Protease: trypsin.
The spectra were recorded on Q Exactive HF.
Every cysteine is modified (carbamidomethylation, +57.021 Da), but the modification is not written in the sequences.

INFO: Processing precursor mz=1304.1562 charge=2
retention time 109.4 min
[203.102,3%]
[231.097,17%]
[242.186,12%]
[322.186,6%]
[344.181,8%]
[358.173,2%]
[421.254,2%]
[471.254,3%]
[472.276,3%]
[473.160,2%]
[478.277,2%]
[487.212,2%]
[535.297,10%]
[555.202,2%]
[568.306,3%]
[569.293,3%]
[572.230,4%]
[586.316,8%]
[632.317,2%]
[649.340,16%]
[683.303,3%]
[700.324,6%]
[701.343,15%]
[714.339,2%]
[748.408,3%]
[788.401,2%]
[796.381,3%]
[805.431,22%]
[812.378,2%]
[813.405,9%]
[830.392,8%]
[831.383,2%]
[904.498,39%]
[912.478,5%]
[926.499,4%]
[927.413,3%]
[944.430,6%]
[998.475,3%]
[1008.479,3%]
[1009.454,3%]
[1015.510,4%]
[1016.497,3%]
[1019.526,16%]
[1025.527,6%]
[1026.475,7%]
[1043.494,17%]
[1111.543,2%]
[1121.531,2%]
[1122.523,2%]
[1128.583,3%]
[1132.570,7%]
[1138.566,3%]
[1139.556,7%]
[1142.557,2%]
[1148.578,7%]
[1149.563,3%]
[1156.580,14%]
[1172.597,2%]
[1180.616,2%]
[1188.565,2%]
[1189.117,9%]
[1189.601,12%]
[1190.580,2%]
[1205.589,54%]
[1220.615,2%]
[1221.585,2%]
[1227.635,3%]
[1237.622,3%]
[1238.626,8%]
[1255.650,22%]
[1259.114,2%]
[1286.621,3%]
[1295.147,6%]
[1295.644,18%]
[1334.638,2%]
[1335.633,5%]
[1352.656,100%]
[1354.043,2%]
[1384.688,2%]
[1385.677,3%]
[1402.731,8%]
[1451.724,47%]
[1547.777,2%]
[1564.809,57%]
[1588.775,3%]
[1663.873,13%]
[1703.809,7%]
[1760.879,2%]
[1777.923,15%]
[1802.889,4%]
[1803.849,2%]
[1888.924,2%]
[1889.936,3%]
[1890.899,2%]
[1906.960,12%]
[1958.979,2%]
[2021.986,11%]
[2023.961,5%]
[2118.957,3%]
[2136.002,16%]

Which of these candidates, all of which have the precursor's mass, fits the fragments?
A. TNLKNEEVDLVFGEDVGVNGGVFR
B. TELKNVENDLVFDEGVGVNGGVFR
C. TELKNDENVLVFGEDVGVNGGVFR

The answer is C. Matched fragment ions of the b and y series: 22 for A, 27 for B and 35 for C.

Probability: 99%
Explained peaks:
1352.656  y13+
1564.809  y15+
1205.589  y12+
1451.724  y14+
904.498  y9+
805.431  y8+
1255.650  b11+
1295.644  precursor-NH3++
231.097  b2+
1043.494  b9+
1019.526  y10+
649.340  y6+
701.343  b6+
1777.923  y17+
1156.580  b10+
1663.873  y16+
242.186  LK internal
1906.960  y18+
2021.986  y19+
535.297  y5+
1189.117  y22++
830.392  b7+
586.316  b5+
1402.731  b12+
1238.626  b11-NH3+
344.181  b3+
1703.809  b15+
1148.578  y11+
1139.556  b10-NH3+
1132.570  y21++
1026.475  b9-NH3+
944.430  b8+
322.186  y2+
1295.147  precursor-H2O++
1335.633  y13-NH3+
1802.889  b16+
1015.510  a9+
472.276  b4+
748.408  y7+
203.102  a2+
1889.936  y18-NH3+
569.293  b5-NH3+
927.413  b8-NH3+
1138.566  b10-H2O+
471.254  LKND internal
1128.583  a10+
568.306  b5-H2O+
1588.775  b14+
478.277  y4+
487.212  KNDE internal
1547.777  y15-NH3+
632.317  y6-NH3+
1188.565  y12-NH3+
1760.879  y17-NH3+
1334.638  y13-H2O+
812.378  b7-H2O+
1958.979  b18+
473.160  NDEN internal
358.173  KND internal
421.254  y3+
788.401  y8-NH3+